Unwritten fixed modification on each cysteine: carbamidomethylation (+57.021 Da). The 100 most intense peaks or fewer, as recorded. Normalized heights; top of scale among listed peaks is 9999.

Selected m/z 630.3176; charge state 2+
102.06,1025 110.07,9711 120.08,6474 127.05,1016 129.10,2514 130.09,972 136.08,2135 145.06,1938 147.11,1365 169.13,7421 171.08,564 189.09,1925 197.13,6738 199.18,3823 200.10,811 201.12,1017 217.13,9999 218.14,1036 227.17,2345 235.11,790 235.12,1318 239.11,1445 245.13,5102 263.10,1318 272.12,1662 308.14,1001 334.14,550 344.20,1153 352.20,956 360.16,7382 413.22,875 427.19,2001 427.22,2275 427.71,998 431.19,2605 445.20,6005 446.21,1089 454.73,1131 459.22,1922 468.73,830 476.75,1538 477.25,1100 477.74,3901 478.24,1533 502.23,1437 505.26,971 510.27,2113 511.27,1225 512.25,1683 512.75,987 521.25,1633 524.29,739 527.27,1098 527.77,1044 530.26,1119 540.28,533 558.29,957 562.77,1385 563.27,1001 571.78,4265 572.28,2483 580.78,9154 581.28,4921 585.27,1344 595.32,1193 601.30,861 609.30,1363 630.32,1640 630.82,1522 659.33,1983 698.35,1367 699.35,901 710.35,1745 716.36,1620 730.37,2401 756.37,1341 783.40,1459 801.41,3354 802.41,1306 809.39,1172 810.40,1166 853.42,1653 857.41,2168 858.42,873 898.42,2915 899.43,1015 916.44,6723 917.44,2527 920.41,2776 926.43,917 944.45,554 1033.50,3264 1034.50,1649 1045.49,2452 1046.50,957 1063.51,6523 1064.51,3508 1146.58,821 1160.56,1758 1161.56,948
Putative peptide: VPFDAATLHTST
Match confidence: 0.99
Other contenders: n/a
Formula: C56H86N14O19
Monoisotopic mass: 1258.6194 Da
Bonds covered: 10 of 11
Taxon: Homo sapiens
Observed mass: 1258.621 Da
Assignments: y3 = 308.14, y4 = 445.20, y5 = 558.29, y6 = 659.33, y7 = 730.37, y8 = 801.41, y9 = 916.44, y10 = 1063.51, y11 = 1160.56, y11²⁺ = 580.78, b2 = 197.13, b3 = 344.20, b4 = 459.22, b5 = 530.26, b6 = 601.30, b9²⁺ = 476.75, b10²⁺ = 527.27, y1-H2O = 102.06, y2-H2O = 189.09, y4-H2O = 427.19, y5-H2O = 540.28, y8-H2O = 783.40, y9-H2O = 898.42, y10-H2O = 1045.49, y11-H2O²⁺ = 571.78, b5-H2O = 512.25, a2 = 169.13, parent²⁺ = 630.32, internal-PF-CO = 217.13, internal-FD-CO = 235.11, internal-HT = 239.11, internal-PF = 245.13, internal-FD = 263.10, internal-FDA = 334.14, internal-TLH = 352.20, internal-PFD = 360.16, internal-PFDA = 431.19, internal-PFDAA = 502.23, imm(H) = 110.07, imm(F) = 120.08, internal-PF-CO 13C = 218.14, y4 13C = 446.21, b9²⁺ 13C = 477.25, b10²⁺ 13C = 527.77, y11-H2O²⁺ 13C = 572.28, y11²⁺ 13C = 581.28, parent²⁺ 13C = 630.82, y8 13C = 802.41, y9-H2O 13C = 899.43, y9 13C = 917.44, y10-H2O 13C = 1046.50, y10 13C = 1064.51, y11 13C = 1161.56

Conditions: The sample originates from Homo sapiens. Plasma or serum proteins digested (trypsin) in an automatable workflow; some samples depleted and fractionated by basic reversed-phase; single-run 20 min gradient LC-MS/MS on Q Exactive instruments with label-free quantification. Sample conditions: extract: depleted plasma, basic reversed-phase peptide fraction; fraction: 1. Fragmentation: HCD.